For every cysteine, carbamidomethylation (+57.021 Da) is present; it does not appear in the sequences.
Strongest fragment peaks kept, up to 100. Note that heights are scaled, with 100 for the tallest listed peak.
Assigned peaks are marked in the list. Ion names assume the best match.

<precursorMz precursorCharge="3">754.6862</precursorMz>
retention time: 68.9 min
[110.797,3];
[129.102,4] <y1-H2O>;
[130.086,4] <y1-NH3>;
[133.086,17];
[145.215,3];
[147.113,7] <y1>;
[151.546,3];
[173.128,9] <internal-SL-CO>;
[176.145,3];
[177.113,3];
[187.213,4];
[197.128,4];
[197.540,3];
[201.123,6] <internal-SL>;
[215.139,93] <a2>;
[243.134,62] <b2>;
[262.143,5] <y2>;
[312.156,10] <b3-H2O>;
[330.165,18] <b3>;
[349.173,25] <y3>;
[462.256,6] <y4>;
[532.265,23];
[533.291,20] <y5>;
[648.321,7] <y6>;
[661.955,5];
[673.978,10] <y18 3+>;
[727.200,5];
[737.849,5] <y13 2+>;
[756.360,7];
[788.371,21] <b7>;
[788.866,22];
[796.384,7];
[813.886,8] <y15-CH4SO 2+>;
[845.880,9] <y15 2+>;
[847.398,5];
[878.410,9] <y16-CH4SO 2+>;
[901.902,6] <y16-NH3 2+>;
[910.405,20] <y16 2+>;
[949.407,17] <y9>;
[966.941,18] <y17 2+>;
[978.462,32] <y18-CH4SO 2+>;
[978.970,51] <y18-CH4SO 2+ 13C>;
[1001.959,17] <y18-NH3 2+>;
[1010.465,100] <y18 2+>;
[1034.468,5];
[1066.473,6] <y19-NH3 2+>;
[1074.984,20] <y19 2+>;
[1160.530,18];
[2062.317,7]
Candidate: LESLEDTHIM[Oxidation]KGEDDALSDK
Reliability: confident
Modified residues: oxidation on M10
Elemental formula: C93H152N24O39S
Precursor error: -0.1 ppm
Matched intensity: 81%
Protein: Tribbles homolog 1 (TRIB1, Q96RU8)
Residues: 223-242
Protein's organism: Homo sapiens
Precursor neutral mass: 2261.037 Da
Order taken from the database: D6-T7, H8-K11, G12-D14

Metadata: The biological material was derived from Homo sapiens. Digestion: trypsin. The fragments were produced by HCD.